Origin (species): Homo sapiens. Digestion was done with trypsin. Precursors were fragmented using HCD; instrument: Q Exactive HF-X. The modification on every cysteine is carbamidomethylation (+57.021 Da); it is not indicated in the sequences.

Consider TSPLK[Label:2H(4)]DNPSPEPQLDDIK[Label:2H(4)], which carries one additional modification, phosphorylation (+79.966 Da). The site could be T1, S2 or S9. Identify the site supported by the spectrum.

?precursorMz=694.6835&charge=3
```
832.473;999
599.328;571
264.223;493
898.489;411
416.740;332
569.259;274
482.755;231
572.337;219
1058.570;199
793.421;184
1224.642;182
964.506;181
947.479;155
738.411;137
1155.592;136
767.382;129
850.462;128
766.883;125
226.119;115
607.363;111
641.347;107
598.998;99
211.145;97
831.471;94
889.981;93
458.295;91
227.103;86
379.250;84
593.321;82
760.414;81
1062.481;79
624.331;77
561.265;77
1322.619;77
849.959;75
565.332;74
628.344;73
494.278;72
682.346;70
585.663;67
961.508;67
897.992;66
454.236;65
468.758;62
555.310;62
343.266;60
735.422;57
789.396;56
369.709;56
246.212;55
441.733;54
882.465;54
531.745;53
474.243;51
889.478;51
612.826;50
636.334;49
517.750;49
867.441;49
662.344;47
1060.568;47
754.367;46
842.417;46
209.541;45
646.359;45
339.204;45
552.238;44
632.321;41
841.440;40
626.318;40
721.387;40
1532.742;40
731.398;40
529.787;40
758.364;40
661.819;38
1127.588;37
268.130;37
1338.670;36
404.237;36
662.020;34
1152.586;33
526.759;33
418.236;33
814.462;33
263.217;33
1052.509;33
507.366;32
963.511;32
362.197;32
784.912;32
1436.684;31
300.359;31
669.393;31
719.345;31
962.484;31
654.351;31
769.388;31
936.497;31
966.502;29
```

The site is S9, that is, TSPLK[Label:2H(4)]DNPS[Phospho]PEPQLDDIK[Label:2H(4)]. It is S9, and not S2, that fits b(7) at 760.414, y(16)^2 at 947.479 and y(11) at 1322.619. Localization to S9 is in line with b(7) at 760.414, y(16)^2 at 947.479 and y(11) at 1322.619; localization to T1 is not.

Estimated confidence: confident
Marked peaks: 264.223 (y(2)), 379.250 (y(3)), 494.278 (y(4)), 607.363 (y(5)), 735.422 (y(6)), 832.473 (y(7)), 416.740 (y(7)^2), 961.508 (y(8)), 1058.570 (y(9)), 529.787 (y(9)^2), 1322.619 (y(11)), 661.819 (y(11)^2), 842.417 (y(14)^2), 947.479 (y(16)^2), 760.414 (b(7)), 561.265 (b(10)^2), 246.212 (y(2)-H2O), 814.462 (y(7)-H2O), 1127.588 (y(10)-H3PO4), 1224.642 (y(11)-H3PO4), 612.826 (y(11)-H3PO4^2), 793.421 (y(14)-H3PO4^2), 849.959 (y(15)-H3PO4^2), 898.489 (y(16)-H3PO4^2), 268.130 (b(3)-H2O), 1152.586 (b(11)-H3PO4), 662.020 (parent-H3PO4^3), 211.145 (PL internal), 226.119 (PQ internal), 227.103 (PE internal), 339.204 (PQL internal), 343.266 (PLK[Label:2H(4)] internal), 362.197 (K[Label:2H(4)]DN internal), 458.295 (PLK[Label:2H(4)]D internal), 569.259 (PQLDD internal), 572.337 (PLK[Label:2H(4)]DN internal), 669.393 (PLK[Label:2H(4)]DNP internal), 682.346 (PQLDDI internal), 850.462 (y(15)-H3PO4^2 13C)